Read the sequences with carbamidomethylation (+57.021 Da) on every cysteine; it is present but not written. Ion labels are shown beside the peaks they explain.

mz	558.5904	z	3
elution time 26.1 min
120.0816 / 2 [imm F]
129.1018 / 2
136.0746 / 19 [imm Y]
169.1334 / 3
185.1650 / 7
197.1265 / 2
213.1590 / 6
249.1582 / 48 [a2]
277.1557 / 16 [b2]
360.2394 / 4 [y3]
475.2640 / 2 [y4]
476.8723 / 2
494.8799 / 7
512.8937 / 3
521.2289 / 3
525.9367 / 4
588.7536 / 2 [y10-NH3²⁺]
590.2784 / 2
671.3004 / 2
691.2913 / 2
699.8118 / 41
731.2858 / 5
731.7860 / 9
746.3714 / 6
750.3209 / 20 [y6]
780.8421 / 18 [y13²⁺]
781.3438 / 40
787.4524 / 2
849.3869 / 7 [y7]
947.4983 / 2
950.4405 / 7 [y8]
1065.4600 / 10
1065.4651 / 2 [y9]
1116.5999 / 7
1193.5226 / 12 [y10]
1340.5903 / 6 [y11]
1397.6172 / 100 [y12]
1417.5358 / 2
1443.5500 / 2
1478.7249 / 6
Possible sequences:
1. IYGFQDTVCDDKGR (99%)
Theoretical neutral mass: 1672.7515 Da; Mass error: -1.3 ppm; Bond coverage: 10 of 13; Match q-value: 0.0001; Organism: Actinidia chinensis; Precursor neutral mass: 1672.749 Da

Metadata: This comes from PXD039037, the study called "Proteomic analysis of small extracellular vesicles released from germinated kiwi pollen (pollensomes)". Taxonomy: Actinidia chinensis. Conditions of this sample: material: extracellular vesicles from pollen; treatment: germinated pollen; medium: germination medium (10% sucrose, boric acid, calcium nitrate). enzyme=trypsin. Which instrument? TripleTOF 6600.